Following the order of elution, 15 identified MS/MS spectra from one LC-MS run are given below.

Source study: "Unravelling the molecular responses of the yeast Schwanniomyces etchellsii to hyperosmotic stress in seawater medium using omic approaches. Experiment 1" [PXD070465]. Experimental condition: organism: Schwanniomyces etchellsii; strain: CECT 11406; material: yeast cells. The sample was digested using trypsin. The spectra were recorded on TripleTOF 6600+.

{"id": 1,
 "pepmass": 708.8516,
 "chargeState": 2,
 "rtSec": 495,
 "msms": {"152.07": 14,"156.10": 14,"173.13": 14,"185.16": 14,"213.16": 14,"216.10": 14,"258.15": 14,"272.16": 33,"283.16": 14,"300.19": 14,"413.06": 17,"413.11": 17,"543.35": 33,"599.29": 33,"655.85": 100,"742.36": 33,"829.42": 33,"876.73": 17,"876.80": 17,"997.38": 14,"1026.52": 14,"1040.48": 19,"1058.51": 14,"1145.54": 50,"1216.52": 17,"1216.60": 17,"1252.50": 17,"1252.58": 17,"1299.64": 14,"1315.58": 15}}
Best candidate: SLASQTSDLHETK
P(correct): 0.90
Modified residues: none
Stretches of unproven order: S1-L2, Q5-T6, S7-K13
Peak annotations: a(2) 173.13, b(3) 272.16, y(7) 829.42, y(9) 1058.51, y(10) 1145.54, y(11) 1216.60, b(12)-H2O 1252.58

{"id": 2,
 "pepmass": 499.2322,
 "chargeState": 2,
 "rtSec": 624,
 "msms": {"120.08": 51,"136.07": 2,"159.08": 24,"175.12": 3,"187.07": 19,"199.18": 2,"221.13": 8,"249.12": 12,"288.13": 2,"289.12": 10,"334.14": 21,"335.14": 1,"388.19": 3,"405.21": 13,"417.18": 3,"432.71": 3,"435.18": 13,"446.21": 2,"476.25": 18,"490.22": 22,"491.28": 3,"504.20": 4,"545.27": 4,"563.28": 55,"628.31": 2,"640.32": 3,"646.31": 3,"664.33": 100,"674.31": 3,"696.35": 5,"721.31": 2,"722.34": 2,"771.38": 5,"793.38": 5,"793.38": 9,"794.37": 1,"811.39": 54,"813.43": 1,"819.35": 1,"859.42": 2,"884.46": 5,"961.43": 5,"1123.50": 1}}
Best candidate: DAFTSATER
P(correct): 0.99
Modified residues: none
Stretches of unproven order: D1-A2, T7-E8
Peak annotations: F immonium 120.08, a(2) 159.08, y(1) 175.12, b(2) 187.07, internal FT-CO 221.13, internal FT 249.12, b(3) 334.14, y(3) 405.21, b(4)-H2O 417.18, y(8)-H2O 2+ 432.71, b(4) 435.18, y(4) 476.25, p-H2O 2+ 490.22, b(5)-H2O 504.20, y(5)-H2O 545.27, y(5) 563.28, y(6)-H2O 646.31, y(6) 664.33, y(7)-H2O 793.38, y(7)-NH3 794.37, y(7) 811.39

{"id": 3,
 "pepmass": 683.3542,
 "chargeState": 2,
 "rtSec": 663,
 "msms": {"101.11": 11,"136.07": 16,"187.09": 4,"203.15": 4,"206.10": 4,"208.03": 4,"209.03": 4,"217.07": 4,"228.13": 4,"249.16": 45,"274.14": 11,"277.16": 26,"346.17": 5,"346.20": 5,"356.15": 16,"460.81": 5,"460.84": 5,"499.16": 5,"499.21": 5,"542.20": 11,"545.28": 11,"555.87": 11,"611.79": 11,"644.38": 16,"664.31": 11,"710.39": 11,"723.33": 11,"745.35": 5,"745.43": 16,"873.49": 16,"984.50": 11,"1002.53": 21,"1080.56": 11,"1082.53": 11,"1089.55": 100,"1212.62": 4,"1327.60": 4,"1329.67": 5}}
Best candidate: YISEQTGGLAQAK
P(correct): 0.99
Modified residues: none
Stretches of unproven order: Y1-I2, G7-K13
Peak annotations: K immonium 101.11, Y immonium 136.07, a(2) 249.16, b(2) 277.16, y(11) 2+ 545.28, y(7) 644.38, y(8) 745.43, y(9) 873.49, y(10) 1002.53, y(11) 1089.55

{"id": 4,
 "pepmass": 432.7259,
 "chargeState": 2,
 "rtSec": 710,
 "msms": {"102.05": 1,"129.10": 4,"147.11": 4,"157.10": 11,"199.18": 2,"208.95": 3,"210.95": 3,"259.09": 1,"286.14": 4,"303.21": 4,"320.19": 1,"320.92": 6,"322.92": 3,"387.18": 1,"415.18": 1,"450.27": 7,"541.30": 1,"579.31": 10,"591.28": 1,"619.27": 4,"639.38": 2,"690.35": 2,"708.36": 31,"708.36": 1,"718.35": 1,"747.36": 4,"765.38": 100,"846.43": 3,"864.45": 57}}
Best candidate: VGEEFGVK
P(correct): 0.99
Modified residues: none
Stretches of unproven order: none
Peak annotations: E immonium 102.05, a(2) 129.10, y(1) 147.11, b(2) 157.10, b(3) 286.14, y(3) 303.21, b(4) 415.18, y(4) 450.27, y(5) 579.31, a(6) 591.28, b(6) 619.27, y(6)-H2O 690.35, y(6) 708.36, b(7) 718.35, y(7)-H2O 747.36, y(7) 765.38, p 864.45

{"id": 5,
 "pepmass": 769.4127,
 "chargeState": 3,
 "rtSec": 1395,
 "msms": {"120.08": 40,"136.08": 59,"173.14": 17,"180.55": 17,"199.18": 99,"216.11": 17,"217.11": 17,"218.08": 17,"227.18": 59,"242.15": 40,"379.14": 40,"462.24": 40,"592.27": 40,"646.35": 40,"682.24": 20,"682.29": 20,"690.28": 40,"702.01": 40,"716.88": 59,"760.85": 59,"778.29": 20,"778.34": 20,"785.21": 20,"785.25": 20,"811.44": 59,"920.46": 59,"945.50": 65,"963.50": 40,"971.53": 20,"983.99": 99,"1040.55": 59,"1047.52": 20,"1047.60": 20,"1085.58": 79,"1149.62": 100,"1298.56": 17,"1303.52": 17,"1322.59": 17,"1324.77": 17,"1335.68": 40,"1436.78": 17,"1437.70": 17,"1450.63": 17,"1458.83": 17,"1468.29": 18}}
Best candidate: LLIQSDSLTGEPQLHTESLPK
P(correct): 0.90
Modified residues: none
Stretches of unproven order: Q4-T9, G10-E11, P12-L14, H15-K21
Peak annotations: a(2) 199.18, b(2) 227.18, y(7) 811.44, b(9) 971.53, y(18) 2+ 983.99, y(19) 2+ 1040.55, y(10) 1149.62, y(12) 1335.68

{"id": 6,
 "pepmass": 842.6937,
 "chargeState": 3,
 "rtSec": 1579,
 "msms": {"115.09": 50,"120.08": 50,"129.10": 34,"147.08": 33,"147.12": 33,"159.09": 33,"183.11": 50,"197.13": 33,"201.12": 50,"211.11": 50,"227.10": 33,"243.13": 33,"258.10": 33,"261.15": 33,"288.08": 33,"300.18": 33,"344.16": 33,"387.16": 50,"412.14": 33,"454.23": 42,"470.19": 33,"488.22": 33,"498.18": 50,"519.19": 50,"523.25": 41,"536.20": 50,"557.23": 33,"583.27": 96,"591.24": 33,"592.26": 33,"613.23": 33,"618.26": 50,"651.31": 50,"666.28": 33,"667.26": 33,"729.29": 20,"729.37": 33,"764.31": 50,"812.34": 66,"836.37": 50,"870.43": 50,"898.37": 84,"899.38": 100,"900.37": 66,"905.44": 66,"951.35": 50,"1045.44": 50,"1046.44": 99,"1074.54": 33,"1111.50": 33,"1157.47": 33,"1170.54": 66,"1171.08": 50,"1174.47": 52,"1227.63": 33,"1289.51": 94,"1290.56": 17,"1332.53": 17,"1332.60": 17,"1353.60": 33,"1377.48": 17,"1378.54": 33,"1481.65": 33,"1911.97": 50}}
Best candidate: EVDGDFTVVSTSDEFSC[Carbamidomethyl]QDFNK
P(correct): 0.90
Modified residues: carbamidomethylation on C17
Stretches of unproven order: E1-T7, V8-S12, S16-C17, D19-F20, N21-K22
Peak annotations: F immonium 120.08, a(2) 201.12, b(2)-H2O 211.11, y(2) 261.15, internal DGD 288.08, b(5)-H2O 498.18, y(4) 523.25, y(5) 651.31, b(7) 764.31, y(7) 898.37, y(8) 1045.44, y(9)-NH3 1157.47, y(9) 1174.47, y(10) 1289.51

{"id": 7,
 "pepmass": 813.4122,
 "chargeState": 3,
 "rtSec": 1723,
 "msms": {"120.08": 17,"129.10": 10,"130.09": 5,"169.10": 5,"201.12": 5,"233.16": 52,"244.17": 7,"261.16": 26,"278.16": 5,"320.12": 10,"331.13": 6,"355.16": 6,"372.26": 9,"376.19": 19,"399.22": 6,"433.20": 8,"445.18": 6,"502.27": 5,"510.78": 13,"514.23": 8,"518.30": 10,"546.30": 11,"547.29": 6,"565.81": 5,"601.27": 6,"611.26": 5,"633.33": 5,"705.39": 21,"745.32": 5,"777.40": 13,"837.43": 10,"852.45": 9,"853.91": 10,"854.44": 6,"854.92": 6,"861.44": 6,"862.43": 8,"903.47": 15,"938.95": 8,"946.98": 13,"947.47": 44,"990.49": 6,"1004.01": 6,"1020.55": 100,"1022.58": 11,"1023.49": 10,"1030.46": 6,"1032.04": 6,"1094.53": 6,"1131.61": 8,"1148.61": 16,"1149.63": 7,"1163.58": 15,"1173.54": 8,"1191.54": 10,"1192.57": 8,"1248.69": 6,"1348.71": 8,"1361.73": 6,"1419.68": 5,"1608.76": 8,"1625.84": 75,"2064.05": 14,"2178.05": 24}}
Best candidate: LFDGLSVEESNVQPAFGFEKPK
P(correct): 0.99
Modified residues: none
Stretches of unproven order: L1-F2, P14-A15, G17-E19, P21-K22
Peak annotations: F immonium 120.08, y(1)-H2O 129.10, y(1)-NH3 130.09, internal PA 169.10, internal LS 201.12, a(2) 233.16, y(2) 244.17, b(2) 261.16, internal FDG 320.12, internal ESN 331.13, y(3) 372.26, b(3) 376.19, b(4) 433.20, y(9)-NH3 2+ 502.27, y(9) 2+ 510.78, b(5) 546.30, y(10)-H2O 2+ 565.81, b(6) 633.33, y(6) 705.39, y(7) 852.45, y(15) 2+ 853.91, b(8) 861.44, y(16) 2+ 903.47, y(17) 2+ 946.98, b(9) 990.49, y(9) 1020.55, y(19) 2+ 1032.04, y(10) 1148.61, b(11)-H2O 1173.54, b(11) 1191.54, y(12) 1361.73, y(20) 2178.05

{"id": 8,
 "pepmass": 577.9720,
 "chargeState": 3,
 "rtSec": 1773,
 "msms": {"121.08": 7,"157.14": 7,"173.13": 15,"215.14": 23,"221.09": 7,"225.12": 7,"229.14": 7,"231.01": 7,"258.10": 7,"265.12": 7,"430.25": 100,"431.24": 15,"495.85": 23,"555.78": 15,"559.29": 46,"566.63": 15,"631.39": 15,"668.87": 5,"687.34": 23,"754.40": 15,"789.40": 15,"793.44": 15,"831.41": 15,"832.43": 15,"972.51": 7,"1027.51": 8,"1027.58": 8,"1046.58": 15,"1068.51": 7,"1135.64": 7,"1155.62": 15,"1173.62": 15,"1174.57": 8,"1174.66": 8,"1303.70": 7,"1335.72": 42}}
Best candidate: [Gln->pyro-Glu]-QDAVLLHALTQEPASR
P(correct): 0.90
Modified residues: cyclisation to pyroglutamate on the N-terminus
Stretches of unproven order: Q1-V4, L5-H7, A8-T10, P13-R16
Peak annotations: internal LT 215.14, y(4) 430.25, y(5) 559.29, y(6) 687.34, y(9) 972.51, b(11)-H2O 1155.62, b(11) 1173.62, y(12) 1335.72

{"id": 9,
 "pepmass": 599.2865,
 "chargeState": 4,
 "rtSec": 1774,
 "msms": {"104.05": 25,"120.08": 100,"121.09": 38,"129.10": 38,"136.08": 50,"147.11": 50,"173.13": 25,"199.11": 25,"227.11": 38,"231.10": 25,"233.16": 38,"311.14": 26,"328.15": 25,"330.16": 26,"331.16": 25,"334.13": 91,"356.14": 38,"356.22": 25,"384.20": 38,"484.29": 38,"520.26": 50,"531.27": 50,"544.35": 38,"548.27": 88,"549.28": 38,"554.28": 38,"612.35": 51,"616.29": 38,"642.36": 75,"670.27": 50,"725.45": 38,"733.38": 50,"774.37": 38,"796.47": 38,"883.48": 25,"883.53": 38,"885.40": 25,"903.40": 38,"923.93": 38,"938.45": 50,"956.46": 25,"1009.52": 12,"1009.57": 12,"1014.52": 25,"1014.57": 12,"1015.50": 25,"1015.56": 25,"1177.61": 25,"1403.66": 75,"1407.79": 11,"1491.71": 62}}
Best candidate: FADLTPEEAQDYMSALQTVHK
P(correct): 0.90
Modified residues: none
Stretches of unproven order: F1-T5, P6-E7, A9-D11, Y12-S14, A15-L16, T18-K21
Peak annotations: M immonium 104.05, F immonium 120.08, Y immonium 136.08, internal TPE 328.15, internal DLT 330.16, internal PEE 356.14, y(4) 484.29, b(5) 548.27, y(5) 612.35, y(16) 3+ 616.29, internal PEEAQD 670.27, b(7) 774.37, y(7) 796.47, b(8)-H2O 885.40, b(8) 903.40, y(16) 2+ 923.93, y(10) 1177.61, y(12)-NH3 1403.66, y(13) 1491.71

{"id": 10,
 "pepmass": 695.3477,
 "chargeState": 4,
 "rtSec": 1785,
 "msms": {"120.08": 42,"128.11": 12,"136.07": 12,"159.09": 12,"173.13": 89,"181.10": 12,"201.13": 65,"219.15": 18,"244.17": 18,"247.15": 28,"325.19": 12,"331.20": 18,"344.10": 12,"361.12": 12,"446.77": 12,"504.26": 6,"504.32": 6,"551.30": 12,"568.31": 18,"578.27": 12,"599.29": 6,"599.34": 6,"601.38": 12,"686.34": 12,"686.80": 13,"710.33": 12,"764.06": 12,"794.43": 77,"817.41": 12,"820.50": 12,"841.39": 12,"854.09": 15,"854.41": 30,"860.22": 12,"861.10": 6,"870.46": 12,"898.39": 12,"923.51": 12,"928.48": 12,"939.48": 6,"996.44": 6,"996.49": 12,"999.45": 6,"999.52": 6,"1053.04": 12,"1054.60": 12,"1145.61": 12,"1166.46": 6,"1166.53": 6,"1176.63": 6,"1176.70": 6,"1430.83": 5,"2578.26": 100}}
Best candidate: SIEC[Carbamidomethyl]AIIDHAFEQGWVKPEPPAQR
P(correct): 0.90
Modified residues: carbamidomethylation on C4
Stretches of unproven order: S1-I2, E3-I6, D8-H9, A10-K17, P18-E19, P20-R24
Peak annotations: F immonium 120.08, a(2) 173.13, b(2) 201.13, internal EC[Carbamidomethyl]A 361.12, y(5)-NH3 551.30, y(5) 568.31, y(7) 794.43, y(15) 2+ 870.46, y(17) 2+ 996.49, y(18) 2+ 1053.04, y(22) 2578.26

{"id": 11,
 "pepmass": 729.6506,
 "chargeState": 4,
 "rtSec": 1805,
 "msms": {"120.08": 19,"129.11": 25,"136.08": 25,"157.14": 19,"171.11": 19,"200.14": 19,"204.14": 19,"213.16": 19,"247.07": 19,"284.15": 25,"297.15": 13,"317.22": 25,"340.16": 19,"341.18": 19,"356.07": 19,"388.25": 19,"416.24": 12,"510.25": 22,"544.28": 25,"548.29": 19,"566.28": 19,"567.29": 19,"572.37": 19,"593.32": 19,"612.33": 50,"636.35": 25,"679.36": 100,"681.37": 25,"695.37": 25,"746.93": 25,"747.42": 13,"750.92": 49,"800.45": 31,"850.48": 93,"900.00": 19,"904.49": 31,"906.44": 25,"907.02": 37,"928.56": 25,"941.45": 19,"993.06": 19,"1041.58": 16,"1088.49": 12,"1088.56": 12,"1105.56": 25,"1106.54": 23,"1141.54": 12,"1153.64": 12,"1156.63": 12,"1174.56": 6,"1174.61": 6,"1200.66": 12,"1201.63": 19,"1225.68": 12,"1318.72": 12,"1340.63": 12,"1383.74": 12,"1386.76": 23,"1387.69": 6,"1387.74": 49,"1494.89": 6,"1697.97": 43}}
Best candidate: LPEEPLPQNSIVVIYAEGKEHALAIGK
P(correct): 0.90
Modified residues: none
Stretches of unproven order: L1-P5, P7-Q8, N9-S10, V12-I14, A16-H21, A22-L23, G26-K27
Peak annotations: Y immonium 136.08, y(2) 204.14, y(3) 317.22, internal PQN 340.16, y(4) 388.25, b(5) 566.28, y(6) 572.37, y(12) 2+ 612.33, b(6) 679.36, b(8) 904.49, b(10) 1105.56, b(11)-NH3 1201.63, y(13) 1386.76, y(16) 1697.97

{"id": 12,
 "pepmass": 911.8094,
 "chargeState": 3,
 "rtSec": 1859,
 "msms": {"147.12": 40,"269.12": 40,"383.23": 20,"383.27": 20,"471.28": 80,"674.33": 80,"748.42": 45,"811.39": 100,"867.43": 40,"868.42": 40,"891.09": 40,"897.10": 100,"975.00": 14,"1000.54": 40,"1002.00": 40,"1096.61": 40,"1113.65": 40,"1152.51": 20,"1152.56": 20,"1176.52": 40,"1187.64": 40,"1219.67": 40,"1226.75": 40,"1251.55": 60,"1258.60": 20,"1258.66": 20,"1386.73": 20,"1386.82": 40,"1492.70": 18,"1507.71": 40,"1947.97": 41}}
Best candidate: DIAEARPDITHQC[Carbamidomethyl]LLTLLDSPINK
P(correct): 0.90
Modified residues: carbamidomethylation on C13
Stretches of unproven order: D1-D8, I9-Q12, T16-L17, L18-S20, P21-K24
Peak annotations: y(4) 471.28, b(12) 2+ 674.33, b(15) 2+ 867.43, b(8) 868.42, y(10)-NH3 1096.61, y(10) 1113.65, y(11) 1226.75, b(13) 1507.71, b(17) 1947.97

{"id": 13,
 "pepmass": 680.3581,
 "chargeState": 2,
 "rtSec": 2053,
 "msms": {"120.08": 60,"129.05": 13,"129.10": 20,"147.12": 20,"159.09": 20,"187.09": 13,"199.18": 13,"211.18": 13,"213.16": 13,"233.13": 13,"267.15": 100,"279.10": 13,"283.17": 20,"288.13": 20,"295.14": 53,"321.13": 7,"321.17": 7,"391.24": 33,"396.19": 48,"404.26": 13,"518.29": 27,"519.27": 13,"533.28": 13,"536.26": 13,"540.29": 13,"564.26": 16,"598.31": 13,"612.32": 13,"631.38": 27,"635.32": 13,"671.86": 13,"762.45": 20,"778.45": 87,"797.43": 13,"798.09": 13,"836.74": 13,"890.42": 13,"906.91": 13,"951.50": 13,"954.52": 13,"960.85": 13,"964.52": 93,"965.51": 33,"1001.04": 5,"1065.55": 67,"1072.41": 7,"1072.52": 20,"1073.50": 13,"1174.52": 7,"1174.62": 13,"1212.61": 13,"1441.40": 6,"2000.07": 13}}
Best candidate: FFTWFINGTVK
P(correct): 0.99
Modified residues: none
Stretches of unproven order: G8-K11
Peak annotations: F immonium 120.08, y(1)-H2O 129.10, W immonium 159.09, a(2) 267.15, internal TW 288.13, b(2) 295.14, b(3) 396.19, y(4) 404.26, y(5) 518.29, y(9) 2+ 533.28, b(4)-H2O 564.26, y(10)-NH3 2+ 598.31, y(6) 631.38, p-NH3 2+ 671.86, y(7) 778.45, y(8) 964.52, y(9) 1065.55

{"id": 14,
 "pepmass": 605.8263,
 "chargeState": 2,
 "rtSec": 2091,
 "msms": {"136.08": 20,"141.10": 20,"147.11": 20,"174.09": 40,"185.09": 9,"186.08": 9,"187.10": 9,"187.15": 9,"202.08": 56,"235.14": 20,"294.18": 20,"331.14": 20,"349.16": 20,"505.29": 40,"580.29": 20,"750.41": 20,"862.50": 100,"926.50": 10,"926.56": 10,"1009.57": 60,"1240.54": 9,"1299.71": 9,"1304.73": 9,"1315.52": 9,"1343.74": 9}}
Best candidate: NSFLNDLLFK
P(correct): 0.90
Modified residues: none
Stretches of unproven order: N1-S2, L4-L8
Peak annotations: y(1) 147.11, a(2) 174.09, b(2) 202.08, y(2) 294.18, b(3)-H2O 331.14, b(3) 349.16, y(8) 2+ 505.29, y(7) 862.50, y(8) 1009.57

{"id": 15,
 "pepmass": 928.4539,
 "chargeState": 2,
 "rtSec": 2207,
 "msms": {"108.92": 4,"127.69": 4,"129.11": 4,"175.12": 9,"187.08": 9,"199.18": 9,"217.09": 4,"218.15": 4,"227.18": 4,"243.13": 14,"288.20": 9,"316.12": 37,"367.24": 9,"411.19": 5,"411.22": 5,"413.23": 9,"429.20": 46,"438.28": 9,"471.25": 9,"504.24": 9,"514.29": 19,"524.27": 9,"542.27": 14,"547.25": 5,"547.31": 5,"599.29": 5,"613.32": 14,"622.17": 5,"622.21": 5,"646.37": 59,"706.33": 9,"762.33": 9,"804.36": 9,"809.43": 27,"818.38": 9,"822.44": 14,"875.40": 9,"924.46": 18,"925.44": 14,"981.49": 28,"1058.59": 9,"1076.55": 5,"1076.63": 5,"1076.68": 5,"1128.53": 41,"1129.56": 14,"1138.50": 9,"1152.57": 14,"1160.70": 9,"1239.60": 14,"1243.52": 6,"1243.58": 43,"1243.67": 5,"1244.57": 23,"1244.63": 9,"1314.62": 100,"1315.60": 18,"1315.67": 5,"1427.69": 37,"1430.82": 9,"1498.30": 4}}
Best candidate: ADELLADFGDYPFNLR
P(correct): 0.90
Modified residues: none
Stretches of unproven order: A1-E3, P12-N14, L15-R16
Peak annotations: R immonium 129.11, internal LL-CO 199.18, internal LL 227.18, y(2) 288.20, b(3) 316.12, b(4)-H2O 411.19, b(4) 429.20, b(5)-H2O 524.27, b(5) 542.27, b(6) 613.32, y(5) 646.37, y(6) 809.43, b(8) 875.40, y(7) 924.46, y(8) 981.49, y(9) 1128.53, y(10) 1243.58, y(11) 1314.62, y(12) 1427.69